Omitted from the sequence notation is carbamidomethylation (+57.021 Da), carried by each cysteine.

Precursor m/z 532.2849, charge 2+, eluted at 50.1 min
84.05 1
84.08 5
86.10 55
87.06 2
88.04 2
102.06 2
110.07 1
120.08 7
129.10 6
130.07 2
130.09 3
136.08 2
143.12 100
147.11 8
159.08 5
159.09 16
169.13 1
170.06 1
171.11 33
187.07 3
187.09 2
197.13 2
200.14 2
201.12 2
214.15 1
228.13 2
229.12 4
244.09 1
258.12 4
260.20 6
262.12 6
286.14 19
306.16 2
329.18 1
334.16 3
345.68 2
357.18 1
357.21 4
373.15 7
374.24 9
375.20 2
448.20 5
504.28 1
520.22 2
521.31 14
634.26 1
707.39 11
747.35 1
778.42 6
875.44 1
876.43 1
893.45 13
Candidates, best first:
* GLDAWFNLK 99%
Modifications: none; Formula: C51H74N12O13; Mass error: +5.1 ppm; Intensity explained: 95%; Backbone bonds with an ion: 7 of 8; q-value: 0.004; Protein: Enolase (eno, A3DBQ5); Organism: Acetivibrio thermocellus; Cleavage: one end was not made by the enzyme
Identified fragments:
84.05 1 ?
84.08 5 imm. K-NH3
86.10 55 imm. L/I
87.06 2 imm. N
88.04 2 imm. D
102.06 2 ?
110.07 1 ?
120.08 7 imm. F
129.10 6 y1-H2O
130.07 2 ?
130.09 3 y1-NH3
136.08 2 ?
143.12 100 a2
147.11 8 y1
159.08 5 internal DA-CO
159.09 16 imm. W
169.13 1 ?
170.06 1 ?
171.11 33 b2
187.07 3 internal DA
187.09 2 ?
197.13 2 ?
200.14 2 internal NL-CO
201.12 2 internal LD-CO
214.15 1 ?
228.13 2 internal NL
229.12 4 internal LD
244.09 1 ?
258.12 4 internal AW
260.20 6 y2
262.12 6 internal FN
286.14 19 b3
306.16 2 internal WF-CO
329.18 1 a4
334.16 3 internal WF
345.68 2 y5-NH3²⁺
357.18 1 b4
357.21 4 y3-NH3
373.15 7 internal DAW
374.24 9 y3
375.20 2 internal FNL
448.20 5 internal WFN
504.28 1 y4-NH3
520.22 2 internal DAWF
521.31 14 y4
634.26 1 ?
707.39 11 y5
747.35 1 ?
778.42 6 y6
875.44 1 y7-H2O
876.43 1 y7-NH3
893.45 13 y7

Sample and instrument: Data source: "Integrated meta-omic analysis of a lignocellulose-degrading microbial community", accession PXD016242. The sample: organism: SEM1b microbial consortium (Ruminiclostridium thermocellum, Coprothermobacter proteolyticus, Methanothermobacter thermautotrophicus and others); material: cells from culture; medium: spruce cellulose medium; time: 23 h. The protease here was trypsin. Data were collected with HCD fragmentation on Q Exactive.